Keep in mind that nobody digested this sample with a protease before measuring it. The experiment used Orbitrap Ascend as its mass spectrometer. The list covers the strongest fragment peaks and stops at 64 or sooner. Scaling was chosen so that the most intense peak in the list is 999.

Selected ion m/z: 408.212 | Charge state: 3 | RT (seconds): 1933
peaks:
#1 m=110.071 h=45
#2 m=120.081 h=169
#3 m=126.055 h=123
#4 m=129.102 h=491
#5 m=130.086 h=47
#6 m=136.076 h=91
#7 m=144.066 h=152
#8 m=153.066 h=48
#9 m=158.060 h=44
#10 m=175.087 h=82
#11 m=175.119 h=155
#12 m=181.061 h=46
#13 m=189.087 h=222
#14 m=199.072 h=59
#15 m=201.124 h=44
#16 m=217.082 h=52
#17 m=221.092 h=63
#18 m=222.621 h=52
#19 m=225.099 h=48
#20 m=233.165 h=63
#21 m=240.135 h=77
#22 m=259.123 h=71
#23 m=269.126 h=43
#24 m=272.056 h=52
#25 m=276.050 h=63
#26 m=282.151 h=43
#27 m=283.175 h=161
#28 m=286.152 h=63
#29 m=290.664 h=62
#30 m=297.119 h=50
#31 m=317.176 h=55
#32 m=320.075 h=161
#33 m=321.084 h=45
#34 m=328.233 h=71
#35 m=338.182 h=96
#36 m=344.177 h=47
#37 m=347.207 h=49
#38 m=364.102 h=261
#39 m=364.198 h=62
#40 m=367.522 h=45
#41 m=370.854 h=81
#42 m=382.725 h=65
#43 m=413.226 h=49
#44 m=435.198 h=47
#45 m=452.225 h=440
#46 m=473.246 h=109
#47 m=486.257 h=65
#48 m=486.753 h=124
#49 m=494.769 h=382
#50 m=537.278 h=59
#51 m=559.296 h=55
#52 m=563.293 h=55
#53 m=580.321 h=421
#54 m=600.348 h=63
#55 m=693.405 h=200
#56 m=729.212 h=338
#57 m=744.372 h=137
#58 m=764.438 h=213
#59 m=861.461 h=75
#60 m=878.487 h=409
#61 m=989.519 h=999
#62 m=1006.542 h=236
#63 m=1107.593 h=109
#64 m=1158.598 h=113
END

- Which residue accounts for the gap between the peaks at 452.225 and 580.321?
  The peaks are 128.096 apart, matching lysine (K) with residue mass 128.095.

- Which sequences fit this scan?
  DTQNALKNYR (confident)

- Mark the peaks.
  imm Y 136.076 | y(1) 175.119 | a(2) 189.087 | b(2)-18 199.072 | b(2) 217.082 | y(4)-17^2+ 282.151 | y(4)^2+ 290.664 | y(2) 338.182 | y(5)^2+ 347.207 | y(6)^2+ 382.725 | y(3)-17 435.198 | y(3) 452.225 | y(4)-17 563.293 | y(4) 580.321 | y(5) 693.405 | y(6) 764.438 | y(7)-17 861.461 | y(7) 878.487 | y(8)-17 989.519 | y(8) 1006.542 | y(9) 1107.593

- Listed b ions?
  b2.

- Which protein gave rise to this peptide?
  Trafficking protein particle complex subunit 11 (TRAPPC11, Q7Z392), residues 239 to 248.